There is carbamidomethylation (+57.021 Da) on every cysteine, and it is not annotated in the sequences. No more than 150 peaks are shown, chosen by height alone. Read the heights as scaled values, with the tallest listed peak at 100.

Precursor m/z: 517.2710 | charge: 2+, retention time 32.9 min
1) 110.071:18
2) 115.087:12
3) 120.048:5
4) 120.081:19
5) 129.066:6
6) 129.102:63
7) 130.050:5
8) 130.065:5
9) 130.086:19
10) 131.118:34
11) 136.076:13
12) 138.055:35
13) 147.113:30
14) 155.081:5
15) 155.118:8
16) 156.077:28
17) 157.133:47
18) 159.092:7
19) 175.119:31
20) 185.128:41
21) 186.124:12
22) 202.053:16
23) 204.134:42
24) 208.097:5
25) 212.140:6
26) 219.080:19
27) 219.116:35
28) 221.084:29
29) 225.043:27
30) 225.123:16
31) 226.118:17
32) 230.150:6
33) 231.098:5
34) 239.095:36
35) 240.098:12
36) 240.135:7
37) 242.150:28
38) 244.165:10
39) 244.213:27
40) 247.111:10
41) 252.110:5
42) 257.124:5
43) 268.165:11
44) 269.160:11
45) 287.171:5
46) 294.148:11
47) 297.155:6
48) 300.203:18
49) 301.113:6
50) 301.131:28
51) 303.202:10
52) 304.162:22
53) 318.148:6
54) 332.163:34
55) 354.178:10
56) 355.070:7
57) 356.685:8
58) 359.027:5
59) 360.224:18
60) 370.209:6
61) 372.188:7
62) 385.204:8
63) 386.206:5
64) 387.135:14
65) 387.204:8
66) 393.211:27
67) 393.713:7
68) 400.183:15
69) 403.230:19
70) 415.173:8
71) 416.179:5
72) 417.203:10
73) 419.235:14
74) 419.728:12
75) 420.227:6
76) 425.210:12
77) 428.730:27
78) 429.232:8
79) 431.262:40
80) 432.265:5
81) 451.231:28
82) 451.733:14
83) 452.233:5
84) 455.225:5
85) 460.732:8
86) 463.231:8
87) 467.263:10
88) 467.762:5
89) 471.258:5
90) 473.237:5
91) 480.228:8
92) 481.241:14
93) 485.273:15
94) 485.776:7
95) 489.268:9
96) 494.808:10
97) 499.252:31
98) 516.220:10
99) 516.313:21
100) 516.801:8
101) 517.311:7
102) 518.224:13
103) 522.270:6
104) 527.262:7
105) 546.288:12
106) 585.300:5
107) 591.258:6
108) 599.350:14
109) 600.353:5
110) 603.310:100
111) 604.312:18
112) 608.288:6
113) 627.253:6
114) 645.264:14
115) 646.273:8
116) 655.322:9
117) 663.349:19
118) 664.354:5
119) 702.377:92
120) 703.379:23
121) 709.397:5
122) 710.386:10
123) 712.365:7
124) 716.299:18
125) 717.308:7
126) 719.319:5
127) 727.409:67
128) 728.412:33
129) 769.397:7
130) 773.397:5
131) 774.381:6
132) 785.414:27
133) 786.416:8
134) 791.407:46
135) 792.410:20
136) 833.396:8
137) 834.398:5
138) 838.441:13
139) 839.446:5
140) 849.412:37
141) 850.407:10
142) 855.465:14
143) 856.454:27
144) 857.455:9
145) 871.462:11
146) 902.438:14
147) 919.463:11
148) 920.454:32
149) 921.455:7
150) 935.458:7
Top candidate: IAM[Oxidation]VGDAGVGK, 0.99
Modifications: oxidation on M3
Molecular formula: C43H76N12O15S
Mass error: +0.1 ppm
Intensity explained: 38%
Residues whose order the peaks leave open: none
Fragment ions: 129.102 [y1-H2O] | 130.086 [y1-NH3] | 147.113 [y1] | 157.133 [a2] | 185.128 [b2] | 186.124 [y2-H2O] | 204.134 [y2] | 268.165 [b3-CH4SO] | 301.113 [int(GDAG)] | 303.202 [y3] | 318.148 [int(AM[Oxidation]V)] | 332.163 [b3] | 360.224 [y4] | 393.211 [y9-CH4SO++] | 393.713 [y9-CH4SO++ isotope] | 425.210 [y9++] | 428.730 [y10-CH4SO++] | 429.232 [y10-CH4SO++ isotope] | 431.262 [y5] | 432.265 [y5 isotope] | 460.732 [y10++] | 485.273 [parent-CH4SO++] | 485.776 [parent-CH4SO++ isotope] | 546.288 [y6] | 585.300 [y7-H2O] | 603.310 [y7] | 604.312 [y7 isotope] | 702.377 [y8] | 703.379 [y8 isotope] | 785.414 [y9-CH4SO] | 786.416 [y9-CH4SO isotope] | 849.412 [y9] | 856.454 [y10-CH4SO] | 857.455 [y10-CH4SO isotope] | 902.438 [y10-H2O] | 920.454 [y10] | 921.455 [y10 isotope]

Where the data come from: Organism of origin: Entamoeba histolytica HM-1:IMSS. Conditions of this sample: strain: HM-1:IMSS; material: trophozoites; genotype: empty vector (pEhEx-HA mock); treatment: DSP crosslinking; medium: BIS medium; extract: anti-HA co-immunoprecipitation eluate. Protease for the digest: trypsin. Note that the instrument was Orbitrap Fusion Lumos.